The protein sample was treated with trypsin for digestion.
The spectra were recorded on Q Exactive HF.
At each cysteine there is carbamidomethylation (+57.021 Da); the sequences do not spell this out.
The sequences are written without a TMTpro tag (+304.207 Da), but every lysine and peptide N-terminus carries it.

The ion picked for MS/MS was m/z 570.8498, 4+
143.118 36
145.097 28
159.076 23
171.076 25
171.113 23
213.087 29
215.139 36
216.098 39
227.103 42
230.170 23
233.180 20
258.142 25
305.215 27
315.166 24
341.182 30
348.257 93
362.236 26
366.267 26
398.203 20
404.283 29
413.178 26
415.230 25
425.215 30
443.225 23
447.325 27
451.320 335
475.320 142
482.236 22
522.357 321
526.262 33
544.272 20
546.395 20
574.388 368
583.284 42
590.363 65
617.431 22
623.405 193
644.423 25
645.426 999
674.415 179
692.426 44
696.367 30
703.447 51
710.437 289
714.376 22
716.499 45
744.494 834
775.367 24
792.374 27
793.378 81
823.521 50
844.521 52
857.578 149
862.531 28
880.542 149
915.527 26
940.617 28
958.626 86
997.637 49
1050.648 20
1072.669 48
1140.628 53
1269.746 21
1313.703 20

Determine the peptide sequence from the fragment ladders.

The precursor, m/z 570.8498 with charge state 4+, has neutral mass 2279.370 Da.

In the y series, reading runs from the C-terminus and begins at water plus a proton (19.018):
y1 451.320: +432.302 = K(+304.21)
y2 522.357: +71.037 = A
y3 623.405: +101.048 = T
y4 710.437: +87.032 = S
y5 823.521: +113.084 = L/I
y6 880.542: +57.021 = G
y8 1050.648: +170.106 = maybe A + V, or G + L/I; order not shown
Between the last y ion and the whole peptide (MH+): 1229.73 = a stretch of undetermined residues

b ladder, starting at 1.007 for a proton, read from the N-terminus:
b1 362.236: +361.229 = G with the terminal +304.21
b2 475.320: +113.084 = L/I
b3 574.388: +99.068 = V
b4 645.426: +71.038 = A
b5 744.494: +99.068 = V
b6 857.578: +113.084 = L/I
b7 958.626: +101.048 = T
b? 1072.669: +114.043 = a mass that would fit N, or G + G

b 1072.669 plus y 1050.648 differs from the neutral mass plus two protons by 158.07 = maybe A + S, or G + T; order not shown

These steps get as far as GLVAVLT[114.043 Da][158.07 Da][170.106 Da]GLSTAK, leaving the gaps open. Mass does not tell L from I, so L stands for either.

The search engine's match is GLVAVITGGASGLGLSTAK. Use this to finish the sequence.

114.043 Da is GG, whose residues add up to 114.043.
158.07 Da is AS, whose residues add up to 158.069.
170.106 Da is GL, whose residues add up to 170.106.
Total: 2279.371 Da calculated, 2279.370 Da from the precursor.

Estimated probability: 99%
Ion assignments: internal VA-CO = 143.12, internal TG = 159.08, internal VA = 171.11, internal IT = 215.14, internal TGG = 216.10, cleaved tag = 305.22, internal SGLG = 315.17, b1 = 362.24, a2 = 447.33, y1 = 451.32, b2 = 475.32, y2 = 522.36, a3 = 546.40, b3 = 574.39, a4 = 617.43, y3 = 623.41, b4 = 645.43, y4-H2O = 692.43, y4 = 710.44, a5 = 716.50, b5 = 744.49, y5 = 823.52, b6 = 857.58, y6-H2O = 862.53, y6 = 880.54, b7-H2O = 940.62, b7 = 958.63, b8-H2O = 997.64, y8 = 1050.65, b9 = 1072.67, b12-H2O = 1269.75